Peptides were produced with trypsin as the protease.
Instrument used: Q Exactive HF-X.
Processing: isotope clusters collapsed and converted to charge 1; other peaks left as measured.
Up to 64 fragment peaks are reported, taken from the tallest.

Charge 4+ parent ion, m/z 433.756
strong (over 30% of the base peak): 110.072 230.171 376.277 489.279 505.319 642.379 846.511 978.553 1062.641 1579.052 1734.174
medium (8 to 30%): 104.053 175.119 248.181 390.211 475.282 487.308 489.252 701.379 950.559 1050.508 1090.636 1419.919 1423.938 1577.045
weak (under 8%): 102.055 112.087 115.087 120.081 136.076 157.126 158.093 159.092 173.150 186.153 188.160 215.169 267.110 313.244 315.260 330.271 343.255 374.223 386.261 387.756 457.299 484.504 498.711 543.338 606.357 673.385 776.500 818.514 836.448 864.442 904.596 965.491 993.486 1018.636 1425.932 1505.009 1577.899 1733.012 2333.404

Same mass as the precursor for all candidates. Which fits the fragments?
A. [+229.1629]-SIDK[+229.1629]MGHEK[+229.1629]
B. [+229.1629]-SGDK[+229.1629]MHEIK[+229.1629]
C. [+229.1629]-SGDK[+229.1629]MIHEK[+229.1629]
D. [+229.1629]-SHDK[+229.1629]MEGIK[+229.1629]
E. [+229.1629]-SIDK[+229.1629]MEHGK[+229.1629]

Option C: [+229.1629]-SGDK[+229.1629]MIHEK[+229.1629].

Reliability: almost certain
Peaks accounted for:
- H immonium, 110.072
- tag ion, 230.171
- b4, 846.511
- y2, 505.319
- y1, 376.277
- a6, 1062.641
- y3, 642.379
- b5 2+, 489.279
- b6, 1090.636
- b3, 489.252
- y2-H2O, 487.308
- M immonium, 104.053
- E immonium, 102.055
- b2, 374.223
- a4, 818.514